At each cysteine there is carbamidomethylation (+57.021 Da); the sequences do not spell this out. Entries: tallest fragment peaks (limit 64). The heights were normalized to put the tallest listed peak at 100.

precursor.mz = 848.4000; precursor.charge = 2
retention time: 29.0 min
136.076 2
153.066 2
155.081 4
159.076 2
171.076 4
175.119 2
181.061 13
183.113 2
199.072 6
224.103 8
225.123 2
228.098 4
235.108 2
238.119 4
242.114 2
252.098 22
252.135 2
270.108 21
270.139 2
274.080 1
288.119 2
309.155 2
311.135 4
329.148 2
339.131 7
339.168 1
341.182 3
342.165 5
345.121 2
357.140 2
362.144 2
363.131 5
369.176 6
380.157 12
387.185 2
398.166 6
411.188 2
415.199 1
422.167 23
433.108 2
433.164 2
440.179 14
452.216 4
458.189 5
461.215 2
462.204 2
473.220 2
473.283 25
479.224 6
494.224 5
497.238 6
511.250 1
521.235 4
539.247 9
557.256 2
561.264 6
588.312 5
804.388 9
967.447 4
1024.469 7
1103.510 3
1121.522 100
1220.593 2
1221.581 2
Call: [Acetyl]-SSASTVPGYSEDGGALR
Reliability: good, 90%
Not ruled out: none
PTMs: acetylation on the N-terminus | Calculated mass: 1694.7748 Da | Error: +6.3 ppm | Explained intensity: 49% | Bond coverage: 9 of 16 | Source protein: WD repeat domain phosphoinositide-interacting protein 1 (WIPI1, Q5MNZ9) | Residues: 391-407 | Protein's organism: Homo sapiens | Neutral mass: 1694.785 Da
Peak assignments: [(1121.52, "y11"), (473.28, "y5"), (270.11, "b3-H2O"), (804.39, "y8"), (1024.47, "y10"), (199.07, "b2-H2O"), (561.26, "y11++"), (588.31, "y6"), (458.19, "b5-H2O"), (155.08, "int PG"), (967.45, "y9"), (1103.51, "y11-H2O"), (175.12, "y1"), (288.12, "b3"), (1220.59, "y12"), (357.14, "b4-H2O"), (136.08, "Imm-Y"), (159.08, "int SA"), (557.26, "b6-H2O")]

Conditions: The sample was obtained from Homo sapiens. Fragmentation method: HCD.